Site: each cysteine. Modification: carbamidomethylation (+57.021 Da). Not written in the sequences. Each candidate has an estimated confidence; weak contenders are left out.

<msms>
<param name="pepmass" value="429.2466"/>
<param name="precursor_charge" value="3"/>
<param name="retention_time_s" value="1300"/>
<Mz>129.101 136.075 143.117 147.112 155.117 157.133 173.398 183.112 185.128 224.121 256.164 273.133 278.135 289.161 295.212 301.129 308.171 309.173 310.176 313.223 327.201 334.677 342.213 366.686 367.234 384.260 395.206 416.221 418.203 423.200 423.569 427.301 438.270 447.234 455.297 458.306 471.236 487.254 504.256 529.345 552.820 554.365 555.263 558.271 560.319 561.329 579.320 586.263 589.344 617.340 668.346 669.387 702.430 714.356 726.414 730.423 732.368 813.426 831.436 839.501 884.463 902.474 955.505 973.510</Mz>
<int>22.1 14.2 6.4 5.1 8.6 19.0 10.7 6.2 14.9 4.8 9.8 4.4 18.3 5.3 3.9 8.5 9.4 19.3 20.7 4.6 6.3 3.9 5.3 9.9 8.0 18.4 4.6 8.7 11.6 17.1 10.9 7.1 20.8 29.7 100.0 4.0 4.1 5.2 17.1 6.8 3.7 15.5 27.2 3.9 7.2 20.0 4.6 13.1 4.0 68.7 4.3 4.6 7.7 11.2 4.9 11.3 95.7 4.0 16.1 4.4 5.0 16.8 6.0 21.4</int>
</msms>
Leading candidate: KAIAAVN(deam)GLHYK
Posterior probability: 0.99
Mods: deamidation on N7
Precursor mass error: -0.8 ppm
Cleavages seen: 10 of 11
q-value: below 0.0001
Protein's organism: Ferrimicrobium acidiphilum
Measured neutral mass: 1284.718 Da
Ions assigned:
| m/z | ion |
|---|---|
| 147.11 | y1 |
| 310.18 | y2 |
| 447.23 | y3 |
| 224.12 | y3^2 |
| 560.32 | y4 |
| 617.34 | y5 |
| 309.17 | y5^2 |
| 732.37 | y6 |
| 366.69 | y6^2 |
| 831.44 | y7 |
| 416.22 | y7^2 |
| 902.47 | y8 |
| 973.51 | y9 |
| 487.25 | y9^2 |
| 579.32 | y11^2 |
| 313.22 | b3 |
| 384.26 | b4 |
| 455.30 | b5 |
| 554.37 | b6 |
| 669.39 | b7 |
| 726.41 | b8 |
| 839.50 | b9 |
| 129.10 | y1-H2O |
| 183.11 | b2-NH3 |
| 295.21 | b3-H2O |
| 367.23 | b4-NH3 |
| 438.27 | b5-NH3 |
| 427.30 | a5 |
| 423.57 | precursor-NH3^3 |
| 157.13 | int(AI-CO) |
| 185.13 | int(AI) |
| 256.16 | int(AIA) |
| 273.13 | int(HY-CO) |
| 301.13 | int(HY) |
| 308.17 | int(GLH) |
| 327.20 | int(AIAA) |
| 423.20 | int(N(deam)GLH) |
| 471.24 | int(GLHY) |
| 136.08 | imm. Y |

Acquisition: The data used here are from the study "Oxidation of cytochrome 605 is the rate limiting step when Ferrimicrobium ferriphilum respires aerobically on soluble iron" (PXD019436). Organism of origin: Ferrimicrobium acidiphilum DSM 19497. Proteins were digested with trypsin. The fragmentation method was HCD, and the measurements were made on Orbitrap Fusion.